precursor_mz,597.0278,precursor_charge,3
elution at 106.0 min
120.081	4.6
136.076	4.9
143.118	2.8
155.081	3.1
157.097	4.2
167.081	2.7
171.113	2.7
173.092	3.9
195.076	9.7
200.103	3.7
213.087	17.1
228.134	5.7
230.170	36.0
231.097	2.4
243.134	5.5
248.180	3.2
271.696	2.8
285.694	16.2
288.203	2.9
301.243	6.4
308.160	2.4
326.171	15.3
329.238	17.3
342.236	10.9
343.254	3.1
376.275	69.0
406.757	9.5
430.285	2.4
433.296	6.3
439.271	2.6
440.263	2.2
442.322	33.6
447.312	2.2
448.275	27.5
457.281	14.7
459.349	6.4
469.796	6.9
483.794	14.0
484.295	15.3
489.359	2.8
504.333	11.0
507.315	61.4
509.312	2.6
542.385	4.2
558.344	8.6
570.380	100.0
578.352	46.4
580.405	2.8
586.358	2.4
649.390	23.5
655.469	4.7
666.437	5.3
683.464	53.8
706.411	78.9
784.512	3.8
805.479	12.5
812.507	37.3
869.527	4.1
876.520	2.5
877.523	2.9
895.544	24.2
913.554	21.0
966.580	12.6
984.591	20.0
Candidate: (tmt)-VIQLETAVGAAMK(tmt) (confident, 99%)
Molecular formula: C74[13C]8H143N17[15N]2O22S; Monoisotopic mass: 1788.0585 Da; Observed mass: 1788.062 Da
Fragment ions: int. AV-CO at 143.118 | int. TA-H2O at 155.081 | int. VG at 157.097 | int. AV at 171.113 | int. TA at 173.092 | int. GAA at 200.103 | int. ET-H2O at 213.087 | int. AVG at 228.134 | tag ion at 230.170 | int. ET at 231.097 | int. LE at 243.134 | a1 at 301.243 | b1 at 329.238 | y1 at 376.275 | b2 at 442.322 | y2 at 507.315 | a3 at 542.385 | b3 at 570.380 | y3 at 578.352 | y4 at 649.390 | a4 at 655.469 | b4-NH3 at 666.437 | b4 at 683.464 | y5 at 706.411 | a5 at 784.512 | y6 at 805.479 | b5 at 812.507 | y7 at 876.520 | b6-H2O at 895.544 | b6 at 913.554 | b7-H2O at 966.580 | b7 at 984.591

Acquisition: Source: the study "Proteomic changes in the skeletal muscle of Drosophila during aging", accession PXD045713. The origin of the sample is Drosophila melanogaster. Conditions of this sample: run type: fraction series; strain: w1118; material: thorax (skeletal muscle), male; mixed conditions: age 1 week and 8 weeks; fraction: 8. Proteins were proteolysed with trypsin. MS2 spectra: HCD, acquired on Orbitrap Fusion.